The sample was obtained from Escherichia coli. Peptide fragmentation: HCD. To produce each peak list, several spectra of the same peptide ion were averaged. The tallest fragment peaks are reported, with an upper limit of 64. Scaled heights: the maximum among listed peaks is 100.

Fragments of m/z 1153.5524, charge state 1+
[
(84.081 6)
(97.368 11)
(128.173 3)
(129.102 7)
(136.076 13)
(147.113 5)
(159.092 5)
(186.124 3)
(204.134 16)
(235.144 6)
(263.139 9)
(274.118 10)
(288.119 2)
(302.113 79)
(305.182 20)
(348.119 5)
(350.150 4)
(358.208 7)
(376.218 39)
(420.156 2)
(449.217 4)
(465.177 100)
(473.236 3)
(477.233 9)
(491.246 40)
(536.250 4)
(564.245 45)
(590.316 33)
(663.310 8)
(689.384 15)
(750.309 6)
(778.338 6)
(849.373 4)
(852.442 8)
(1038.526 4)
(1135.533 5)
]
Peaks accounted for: 84.081 [imm K-NH3]; 129.102 [y1-H2O+]; 136.076 [imm Y]; 147.113 [y1+]; 159.092 [imm W]; 186.124 [y2-H2O+]; 204.134 [y2+]; 235.144 [int. YV-CO]; 263.139 [int. YV]; 274.118 [a2+]; 288.119 [int. DAT]; 302.113 [b2+]; 305.182 [y3+]; 350.150 [int. WY]; 358.208 [y4-H2O+]; 376.218 [y4+]; 449.217 [int. WYV]; 465.177 [b3+]; 473.236 [y5-H2O+]; 477.233 [int. YVVD]; 491.246 [y5+]; 536.250 [a4+]; 564.245 [b4+]; 590.316 [y6+]; 663.310 [b5+]; 689.384 [y7+]; 778.338 [b6+]; 849.373 [b7+]; 852.442 [y8+]; 1038.526 [y9+]; 1135.533 [precursor-H2O+]
Top candidate: DWYVVDATGK - 0.99
Modified residues: none | Formula: C53H76N12O17 | Protein's organism: Escherichia coli | Residues the ladder does not order: none